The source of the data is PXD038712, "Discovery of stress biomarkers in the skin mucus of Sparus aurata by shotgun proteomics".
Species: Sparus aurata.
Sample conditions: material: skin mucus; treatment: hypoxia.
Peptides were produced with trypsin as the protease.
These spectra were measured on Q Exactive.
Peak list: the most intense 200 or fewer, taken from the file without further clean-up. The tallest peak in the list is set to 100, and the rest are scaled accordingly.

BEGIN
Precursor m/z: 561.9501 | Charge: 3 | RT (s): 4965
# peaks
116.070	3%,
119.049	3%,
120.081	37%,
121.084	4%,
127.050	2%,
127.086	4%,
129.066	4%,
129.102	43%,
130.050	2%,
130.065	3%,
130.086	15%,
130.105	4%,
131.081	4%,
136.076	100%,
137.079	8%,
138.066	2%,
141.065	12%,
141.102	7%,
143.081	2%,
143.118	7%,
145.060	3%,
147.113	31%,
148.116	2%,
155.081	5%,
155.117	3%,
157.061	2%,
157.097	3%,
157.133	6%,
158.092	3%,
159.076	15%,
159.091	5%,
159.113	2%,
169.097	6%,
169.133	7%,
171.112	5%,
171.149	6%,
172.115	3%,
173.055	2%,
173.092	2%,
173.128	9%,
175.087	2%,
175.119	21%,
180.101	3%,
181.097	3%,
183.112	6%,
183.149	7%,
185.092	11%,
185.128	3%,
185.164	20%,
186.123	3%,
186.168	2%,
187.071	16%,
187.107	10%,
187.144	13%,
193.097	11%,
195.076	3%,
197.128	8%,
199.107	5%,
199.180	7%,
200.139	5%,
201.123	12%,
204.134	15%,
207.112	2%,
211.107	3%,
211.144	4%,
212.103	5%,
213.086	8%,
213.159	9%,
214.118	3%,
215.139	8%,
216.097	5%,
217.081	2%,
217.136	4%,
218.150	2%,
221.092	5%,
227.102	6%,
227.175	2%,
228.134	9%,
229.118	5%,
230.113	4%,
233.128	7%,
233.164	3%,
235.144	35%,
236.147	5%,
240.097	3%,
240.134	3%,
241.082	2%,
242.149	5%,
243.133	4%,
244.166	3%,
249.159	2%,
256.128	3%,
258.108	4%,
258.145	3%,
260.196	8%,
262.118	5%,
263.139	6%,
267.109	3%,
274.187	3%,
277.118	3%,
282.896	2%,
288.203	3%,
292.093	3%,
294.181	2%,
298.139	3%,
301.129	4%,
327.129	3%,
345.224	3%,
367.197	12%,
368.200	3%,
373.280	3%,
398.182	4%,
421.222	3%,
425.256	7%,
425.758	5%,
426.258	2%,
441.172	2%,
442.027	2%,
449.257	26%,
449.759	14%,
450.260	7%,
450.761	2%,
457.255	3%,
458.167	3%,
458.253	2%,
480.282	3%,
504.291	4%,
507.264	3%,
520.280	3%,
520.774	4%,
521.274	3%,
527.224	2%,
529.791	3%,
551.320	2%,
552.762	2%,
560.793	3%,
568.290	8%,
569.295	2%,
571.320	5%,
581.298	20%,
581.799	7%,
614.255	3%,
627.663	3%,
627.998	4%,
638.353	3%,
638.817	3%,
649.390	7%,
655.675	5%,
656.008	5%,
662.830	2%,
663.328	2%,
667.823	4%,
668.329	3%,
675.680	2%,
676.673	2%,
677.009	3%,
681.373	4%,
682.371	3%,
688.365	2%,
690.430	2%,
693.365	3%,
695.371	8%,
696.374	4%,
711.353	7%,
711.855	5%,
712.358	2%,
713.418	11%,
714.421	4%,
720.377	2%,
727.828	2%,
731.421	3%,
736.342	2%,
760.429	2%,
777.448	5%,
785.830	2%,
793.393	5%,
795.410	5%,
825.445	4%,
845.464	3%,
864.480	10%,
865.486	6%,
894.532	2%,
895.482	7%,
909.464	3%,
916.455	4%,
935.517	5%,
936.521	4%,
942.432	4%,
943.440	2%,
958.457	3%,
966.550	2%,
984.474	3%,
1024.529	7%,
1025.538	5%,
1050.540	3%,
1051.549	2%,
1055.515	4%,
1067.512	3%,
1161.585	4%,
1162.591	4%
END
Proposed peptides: {"VYPYHESLGSALYGK": "very strong"}
Matched intensity: 33%
Backbone bonds with an ion: 12 of 14
Organism: Sparus aurata
Measured neutral mass: 1682.828 Da
Fragment matches: 147.11 (y1), 204.13 (y2), 367.20 (y3), 480.28 (y4), 551.32 (y5), 638.35 (y6), 695.37 (y7), 895.48 (y9), 1024.53 (y10), 1161.59 (y11), 581.30 (y11²⁺), 662.83 (y12²⁺), 711.35 (y13²⁺), 263.14 (b2), 129.10 (y1-H2O), 130.09 (y1-NH3), 186.12 (y2-H2O), 187.11 (y2-NH3), 235.14 (a2), 216.10 (internal GSA), 240.13 (internal SLG-H2O), 258.15 (internal SLG), 398.18 (internal PYH), 527.22 (internal PYHE), 614.26 (internal PYHES), 136.08 (immonium Y), 137.08 (immonium Y isotope), 148.12 (y1 isotope), 236.15 (a2 isotope), 368.20 (y3 isotope), 581.80 (y11²⁺ isotope), 663.33 (y12²⁺ isotope), 696.37 (y7 isotope), 711.86 (y13²⁺ isotope), 712.36 (y13²⁺ 2nd isotope), 1025.54 (y10 isotope), 1162.59 (y11 isotope)
Another precursor seems to contribute: ADASQFELLK/2 at m/z 561.30, with 187.07 (b2), 258.11 (b3), 260.20 (y2), 373.28 (y3), 649.39 (y5), 777.45 (y6), 864.48 (y7), 935.52 (y8), 1050.54 (y9)